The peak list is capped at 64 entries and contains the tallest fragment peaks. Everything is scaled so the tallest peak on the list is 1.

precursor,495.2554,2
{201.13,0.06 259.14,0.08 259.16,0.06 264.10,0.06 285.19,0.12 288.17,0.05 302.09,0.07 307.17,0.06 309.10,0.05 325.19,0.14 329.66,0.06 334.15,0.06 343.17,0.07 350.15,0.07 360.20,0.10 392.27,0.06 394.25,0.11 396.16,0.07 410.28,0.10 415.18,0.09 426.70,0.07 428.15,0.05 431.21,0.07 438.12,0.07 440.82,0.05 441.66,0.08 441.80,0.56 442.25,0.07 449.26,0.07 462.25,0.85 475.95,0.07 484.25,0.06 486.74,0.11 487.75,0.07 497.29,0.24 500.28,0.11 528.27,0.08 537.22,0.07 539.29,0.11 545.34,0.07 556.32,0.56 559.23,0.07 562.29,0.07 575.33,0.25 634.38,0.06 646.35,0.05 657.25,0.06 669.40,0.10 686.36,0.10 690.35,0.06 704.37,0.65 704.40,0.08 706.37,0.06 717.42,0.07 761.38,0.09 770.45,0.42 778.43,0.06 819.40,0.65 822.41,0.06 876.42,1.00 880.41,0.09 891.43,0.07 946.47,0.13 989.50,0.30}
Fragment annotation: 462.25 -> y(3)+ +WTR, 575.33 -> y(4)+ +I, 288.17 -> y(4)++, 704.37 -> y(5)+ +E, 819.40 -> y(6)+ +D, 876.42 -> y(7)+ +G, 415.18 -> b(4)+, 528.27 -> b(5)+ +I, 259.14 -> y(2)-NH3+, 686.36 -> y(5)-H2O+, 486.74 -> p-NH3++, 989.50 -> p+
Peptide matches:
1. LGDEIWTR 99%
Modified residues: none; Monoisotopic mass: 988.4978 Da; Share of listed intensity explained: 44%; Bonds covered: 5 of 7; Residues the ladder does not order: W6-R8

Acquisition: The sample was prepared from Caulobacter vibrioides NA1000. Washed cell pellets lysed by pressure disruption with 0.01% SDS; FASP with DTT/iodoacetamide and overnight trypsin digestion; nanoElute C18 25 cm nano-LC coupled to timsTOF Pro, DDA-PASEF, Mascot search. Experimental condition: strain: NA1000; material: whole cells. The proteins underwent trypsin digestion. Acquisition instrument: timsTOF Pro.